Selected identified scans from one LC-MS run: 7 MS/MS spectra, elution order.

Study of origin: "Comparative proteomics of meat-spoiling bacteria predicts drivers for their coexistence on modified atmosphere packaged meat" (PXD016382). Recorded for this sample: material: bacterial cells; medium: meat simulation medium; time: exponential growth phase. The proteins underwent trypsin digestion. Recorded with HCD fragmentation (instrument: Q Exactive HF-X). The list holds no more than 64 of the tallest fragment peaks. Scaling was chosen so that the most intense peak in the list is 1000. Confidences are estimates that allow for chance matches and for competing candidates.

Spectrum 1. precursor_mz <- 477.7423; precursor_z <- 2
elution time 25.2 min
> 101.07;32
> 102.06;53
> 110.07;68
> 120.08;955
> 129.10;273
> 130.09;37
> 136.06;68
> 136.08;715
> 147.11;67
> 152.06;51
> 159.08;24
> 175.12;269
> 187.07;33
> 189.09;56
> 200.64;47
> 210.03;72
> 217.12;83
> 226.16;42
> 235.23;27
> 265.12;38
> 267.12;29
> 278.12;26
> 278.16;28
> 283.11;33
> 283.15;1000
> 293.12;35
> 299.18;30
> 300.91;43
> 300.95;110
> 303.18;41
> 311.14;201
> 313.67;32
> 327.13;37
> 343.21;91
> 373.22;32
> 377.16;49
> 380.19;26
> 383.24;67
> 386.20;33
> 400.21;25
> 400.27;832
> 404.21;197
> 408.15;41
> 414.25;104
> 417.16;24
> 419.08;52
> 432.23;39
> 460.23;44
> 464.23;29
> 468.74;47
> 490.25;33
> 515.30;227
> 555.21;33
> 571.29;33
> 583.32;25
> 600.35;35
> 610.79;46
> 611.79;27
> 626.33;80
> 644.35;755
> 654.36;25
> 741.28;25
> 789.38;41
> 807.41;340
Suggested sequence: FYEDPKR (firm)
Modifications: none
Formula: C44H63N11O13
Bonds covered: 5 of 6
Peak identities: 102.06 [immonium E], 120.08 [immonium F], 136.08 [immonium Y], 175.12 [y1], 226.16 [PK internal], 265.12 [YE-CO internal], 283.15 [a2], 293.12 [YE internal], 311.14 [b2], 313.67 [y5-H2O++], 383.24 [y3-NH3], 400.27 [y3], 404.21 [y6++], 408.15 [YED internal], 468.74 [prec-H2O++], 515.30 [y4], 626.33 [y5-H2O], 644.35 [y5], 807.41 [y6]

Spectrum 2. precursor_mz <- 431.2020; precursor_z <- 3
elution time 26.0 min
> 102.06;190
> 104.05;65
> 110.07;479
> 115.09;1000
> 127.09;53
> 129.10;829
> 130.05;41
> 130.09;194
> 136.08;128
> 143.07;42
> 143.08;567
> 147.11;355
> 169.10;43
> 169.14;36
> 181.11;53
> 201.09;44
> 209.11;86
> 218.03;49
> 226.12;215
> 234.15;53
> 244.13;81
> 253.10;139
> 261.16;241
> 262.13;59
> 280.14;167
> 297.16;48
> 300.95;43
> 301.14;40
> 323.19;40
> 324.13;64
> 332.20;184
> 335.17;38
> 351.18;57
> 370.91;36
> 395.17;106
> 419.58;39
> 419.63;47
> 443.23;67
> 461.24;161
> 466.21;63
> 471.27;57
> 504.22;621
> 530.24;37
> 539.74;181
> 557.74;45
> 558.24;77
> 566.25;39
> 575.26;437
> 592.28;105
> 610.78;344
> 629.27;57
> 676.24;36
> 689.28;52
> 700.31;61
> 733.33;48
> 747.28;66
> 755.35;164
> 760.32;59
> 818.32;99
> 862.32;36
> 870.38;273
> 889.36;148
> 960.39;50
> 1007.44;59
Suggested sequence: AAAAHDYMEANK (firm)
Modifications: none
Formula: C54H82N16O19S
Bonds covered: 11 of 11
Peak identities: 102.06 [immonium E], 104.05 [immonium M], 110.07 [immonium H], 115.09 [a2], 129.10 [y1-H2O], 130.09 [y1-NH3], 136.08 [immonium Y], 143.08 [b2], 147.11 [y1], 181.11 [AH-CO internal], 201.09 [EA internal], 209.11 [AH internal], 244.13 [y2-NH3], 253.10 [HD internal], 261.16 [y2], 280.14 [AAH internal], 324.13 [AHD internal], 332.20 [y3], 351.18 [AAAH internal], 395.17 [AAHD internal], 443.23 [y4-H2O], 461.24 [y4], 504.22 [y8++], 539.74 [y9++], 575.26 [y10++], 592.28 [y5], 610.78 [y11++], 700.31 [b7], 755.35 [y6], 870.38 [y7], 960.39 [b9], 1007.44 [y8]

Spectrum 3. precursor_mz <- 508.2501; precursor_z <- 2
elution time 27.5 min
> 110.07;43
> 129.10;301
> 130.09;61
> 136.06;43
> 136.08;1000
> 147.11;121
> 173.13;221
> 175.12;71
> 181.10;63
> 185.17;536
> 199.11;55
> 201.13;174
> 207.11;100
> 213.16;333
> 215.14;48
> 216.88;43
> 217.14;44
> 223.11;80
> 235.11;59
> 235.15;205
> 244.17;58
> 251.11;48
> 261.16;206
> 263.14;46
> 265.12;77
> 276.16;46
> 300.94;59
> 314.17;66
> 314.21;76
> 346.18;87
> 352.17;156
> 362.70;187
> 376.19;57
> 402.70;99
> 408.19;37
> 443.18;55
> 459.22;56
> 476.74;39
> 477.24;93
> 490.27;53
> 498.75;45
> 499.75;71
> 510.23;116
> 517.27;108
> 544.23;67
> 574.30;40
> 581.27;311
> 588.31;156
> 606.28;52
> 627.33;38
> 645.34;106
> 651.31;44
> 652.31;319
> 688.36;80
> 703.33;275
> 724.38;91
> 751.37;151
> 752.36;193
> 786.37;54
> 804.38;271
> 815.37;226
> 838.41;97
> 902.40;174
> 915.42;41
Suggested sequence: LSYAASM(ox)EK (firm)
Modifications: oxidation on M7
Formula: C43H70N10O16S
Bonds covered: 6 of 8
Peak identities: 129.10 [y1-H2O], 130.09 [y1-NH3], 136.08 [immonium Y], 147.11 [y1], 173.13 [a2], 201.13 [b2], 346.18 [b3-H2O], 376.19 [y7-CH4SO++], 408.19 [y7++], 510.23 [y4], 517.27 [y5-CH4SO], 581.27 [y5], 588.31 [y6-CH4SO], 652.31 [y6], 751.37 [y7-CH4SO], 815.37 [y7], 838.41 [y8-CH4SO], 902.40 [y8]

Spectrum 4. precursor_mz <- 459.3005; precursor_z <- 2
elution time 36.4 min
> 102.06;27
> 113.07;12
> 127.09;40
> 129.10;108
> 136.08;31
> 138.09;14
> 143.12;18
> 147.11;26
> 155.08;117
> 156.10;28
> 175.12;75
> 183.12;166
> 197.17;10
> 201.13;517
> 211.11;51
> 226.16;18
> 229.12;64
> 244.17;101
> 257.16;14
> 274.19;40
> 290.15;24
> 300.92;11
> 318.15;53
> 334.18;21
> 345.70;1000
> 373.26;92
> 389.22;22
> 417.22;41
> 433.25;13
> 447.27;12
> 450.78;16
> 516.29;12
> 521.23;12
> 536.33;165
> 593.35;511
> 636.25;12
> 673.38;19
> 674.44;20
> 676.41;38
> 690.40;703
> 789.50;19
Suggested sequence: KLAVYVPK (good)
Modifications: none
Formula: C45H76N10O10
Bonds covered: 4 of 7
Peak identities: 136.08 [immonium Y], 147.11 [y1], 226.16 [y2-H2O], 244.17 [y2], 450.78 [prec-NH3++], 676.41 [y6], 789.50 [y7]

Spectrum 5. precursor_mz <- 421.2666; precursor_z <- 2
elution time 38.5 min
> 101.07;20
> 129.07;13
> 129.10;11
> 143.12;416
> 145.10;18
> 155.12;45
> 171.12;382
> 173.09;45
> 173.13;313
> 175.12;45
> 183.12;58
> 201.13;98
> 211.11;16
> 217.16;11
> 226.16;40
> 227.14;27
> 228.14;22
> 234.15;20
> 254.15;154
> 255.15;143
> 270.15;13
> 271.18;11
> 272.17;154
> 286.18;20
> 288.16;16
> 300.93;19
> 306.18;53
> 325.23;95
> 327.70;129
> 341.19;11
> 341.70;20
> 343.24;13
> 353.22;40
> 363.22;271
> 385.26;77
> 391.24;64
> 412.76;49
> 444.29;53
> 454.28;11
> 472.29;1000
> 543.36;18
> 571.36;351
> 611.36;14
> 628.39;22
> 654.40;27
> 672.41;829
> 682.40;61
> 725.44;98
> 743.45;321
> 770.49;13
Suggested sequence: AGGLVPISK (good)
Modifications: none
Formula: C38H68N10O11
Bonds covered: 5 of 8
Peak identities: 101.07 [a2], 129.07 [b2], 129.10 [y1-H2O], 234.15 [y2], 412.76 [prec-NH3++], 444.29 [y4], 543.36 [y5], 770.49 [y8]
Looks chimeric with: VATVSLPR (2+, m/z 421.76): 171.12 [b2], 175.12 [y1], 385.26 [y3], 472.29 [y4], 571.36 [y5], 672.41 [y6], 743.45 [y7]

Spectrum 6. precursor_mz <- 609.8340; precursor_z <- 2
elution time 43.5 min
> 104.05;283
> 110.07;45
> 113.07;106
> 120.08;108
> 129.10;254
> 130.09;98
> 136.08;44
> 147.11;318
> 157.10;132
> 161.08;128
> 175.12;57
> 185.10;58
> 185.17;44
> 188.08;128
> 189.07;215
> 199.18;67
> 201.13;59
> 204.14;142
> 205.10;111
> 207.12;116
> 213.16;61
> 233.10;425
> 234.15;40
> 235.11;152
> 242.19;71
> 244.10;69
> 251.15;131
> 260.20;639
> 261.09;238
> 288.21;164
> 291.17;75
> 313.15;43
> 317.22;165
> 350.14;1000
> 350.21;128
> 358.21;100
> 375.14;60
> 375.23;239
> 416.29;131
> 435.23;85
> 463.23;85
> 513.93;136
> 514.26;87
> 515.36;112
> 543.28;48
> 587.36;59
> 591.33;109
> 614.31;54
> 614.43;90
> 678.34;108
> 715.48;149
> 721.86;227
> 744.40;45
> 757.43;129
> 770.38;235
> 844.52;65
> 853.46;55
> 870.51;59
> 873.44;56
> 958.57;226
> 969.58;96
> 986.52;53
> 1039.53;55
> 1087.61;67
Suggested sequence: MENETVVVLGK (firm)
Modifications: none
Formula: C52H91N13O18S
Bonds covered: 10 of 10
Peak identities: 104.05 [immonium M], 129.10 [y1-H2O], 130.09 [y1-NH3], 147.11 [y1], 204.14 [y2], 233.10 [a2], 261.09 [b2], 317.22 [y3], 416.29 [y4], 515.36 [y5], 614.43 [y6], 715.48 [y7], 844.52 [y8], 958.57 [y9], 1087.61 [y10]
Looks chimeric with: TMIELDGTPNK (2+, m/z 609.81): 358.21 [y3], 744.40 [y7], 873.44 [y8], 986.52 [y9]

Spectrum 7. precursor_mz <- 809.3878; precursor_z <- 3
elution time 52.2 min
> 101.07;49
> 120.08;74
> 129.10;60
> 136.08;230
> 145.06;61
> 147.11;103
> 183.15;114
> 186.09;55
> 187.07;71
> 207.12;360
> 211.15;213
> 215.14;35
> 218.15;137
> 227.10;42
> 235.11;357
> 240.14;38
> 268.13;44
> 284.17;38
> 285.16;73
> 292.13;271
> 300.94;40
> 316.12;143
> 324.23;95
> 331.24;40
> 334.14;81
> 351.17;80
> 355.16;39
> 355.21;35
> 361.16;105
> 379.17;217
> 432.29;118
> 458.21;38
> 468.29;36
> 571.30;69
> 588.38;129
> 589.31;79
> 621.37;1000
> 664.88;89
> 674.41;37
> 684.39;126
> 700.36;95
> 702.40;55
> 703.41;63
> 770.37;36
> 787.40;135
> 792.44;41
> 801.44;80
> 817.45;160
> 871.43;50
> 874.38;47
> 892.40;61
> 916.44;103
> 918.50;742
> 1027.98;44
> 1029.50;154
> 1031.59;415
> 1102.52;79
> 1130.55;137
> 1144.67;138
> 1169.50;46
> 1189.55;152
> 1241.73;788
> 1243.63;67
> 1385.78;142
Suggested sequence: QGVSPEMYYQLTGTTEEDLHK (good)
Modifications: none
Formula: C105H160N26O38S
Bonds covered: 11 of 20
Peak identities: 101.07 [a1], 129.10 [y1-H2O], 136.08 [immonium Y], 147.11 [y1], 186.09 [b2], 268.13 [b3-NH3], 284.17 [y2], 285.16 [b3], 770.37 [y6], 871.43 [y7], 874.38 [b8-H2O], 892.40 [b8], 1027.98 [y17++], 1029.50 [y9], 1130.55 [y10], 1243.63 [y11]